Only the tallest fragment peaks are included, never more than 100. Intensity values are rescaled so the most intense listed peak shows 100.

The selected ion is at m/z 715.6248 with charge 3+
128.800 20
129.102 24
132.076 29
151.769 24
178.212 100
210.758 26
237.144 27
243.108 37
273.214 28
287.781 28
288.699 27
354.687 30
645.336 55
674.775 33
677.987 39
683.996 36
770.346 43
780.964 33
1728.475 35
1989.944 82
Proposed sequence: NQDSQEEQESEAHQDQDK
Confidence in the match: low
Annotation: [(129.102, "y(1)-H2O"), (243.108, "b(2)"), (770.346, "y(6)")]

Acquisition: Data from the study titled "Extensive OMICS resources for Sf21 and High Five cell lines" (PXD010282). Species listed for the study: Spodoptera frugiperda and Trichoplusia ni. Sample details: strain: High Five; material: cells; extract: tryptic peptides, high pH reversed-phase prefractionated; method: MaxQuant Andromeda peak list, HCD FTMS. Digestion of the proteins employed trypsin. The peak lists were processed by MaxQuant, which moves fragments of known charge to their 1+ m/z.